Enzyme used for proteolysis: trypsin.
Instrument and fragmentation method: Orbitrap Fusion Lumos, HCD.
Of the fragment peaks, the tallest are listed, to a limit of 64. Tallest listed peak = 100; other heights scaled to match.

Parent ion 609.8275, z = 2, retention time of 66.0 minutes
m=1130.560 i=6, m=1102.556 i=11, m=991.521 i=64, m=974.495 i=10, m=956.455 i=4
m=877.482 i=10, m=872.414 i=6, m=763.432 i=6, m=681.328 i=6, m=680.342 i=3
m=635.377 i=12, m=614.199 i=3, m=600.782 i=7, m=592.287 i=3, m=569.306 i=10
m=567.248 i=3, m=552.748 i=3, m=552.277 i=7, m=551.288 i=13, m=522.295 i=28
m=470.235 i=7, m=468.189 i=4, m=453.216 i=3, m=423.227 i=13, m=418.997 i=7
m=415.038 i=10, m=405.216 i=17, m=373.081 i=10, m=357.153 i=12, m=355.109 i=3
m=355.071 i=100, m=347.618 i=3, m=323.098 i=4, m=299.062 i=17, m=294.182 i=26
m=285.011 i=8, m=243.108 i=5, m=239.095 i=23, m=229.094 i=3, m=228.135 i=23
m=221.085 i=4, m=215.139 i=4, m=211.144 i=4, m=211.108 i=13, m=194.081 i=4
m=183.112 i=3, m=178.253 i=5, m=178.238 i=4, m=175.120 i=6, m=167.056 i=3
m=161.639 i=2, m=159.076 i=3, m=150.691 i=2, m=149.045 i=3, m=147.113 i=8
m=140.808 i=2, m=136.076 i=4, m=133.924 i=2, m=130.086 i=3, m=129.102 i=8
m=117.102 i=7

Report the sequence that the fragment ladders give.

The 2+ precursor ion, m/z 609.8275, has neutral mass 1217.640 Da.

y ladder as read from the C-terminus, with water plus a proton (19.018) as the base:
y1 147.113: +128.095 = K
y2 294.182: +147.069 = F
y3 423.227: +129.045 = E
y4 522.295: +99.068 = V
y5 635.377: +113.082 = L/I
y6 763.432: +128.055 = Q
y7 877.482: +114.050 = N
y8 991.521: +114.039 = N
Intact peptide (MH+) less the final y ion: 227.13 = a mass that would fit A + R, or L/I + N, or Q + V

Putting the steps together: (227.13 Da)NNQLVEFK. This is not a full sequence. Mass does not tell L from I, so L stands for either.

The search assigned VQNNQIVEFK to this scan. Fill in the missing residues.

227.13: VQ, 227.127 by calculation
Calculated mass 1217.640 Da; observed 1217.640 Da.

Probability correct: 99%
Peaks accounted for:
147.113	y1
294.182	y2
423.227	y3
522.295	y4
635.377	y5
763.432	y6
877.482	y7
991.521	y8
228.135	b2
129.102	y1-H2O
130.086	y1-NH3
405.216	y3-H2O
974.495	y8-NH3
1102.556	y9-NH3
551.288	y9-H2O²⁺
211.108	b2-NH3
567.248	b5-NH3
680.342	b6-NH3
229.094	internal NN
243.108	internal QN
357.153	internal QNN
470.235	internal NNQI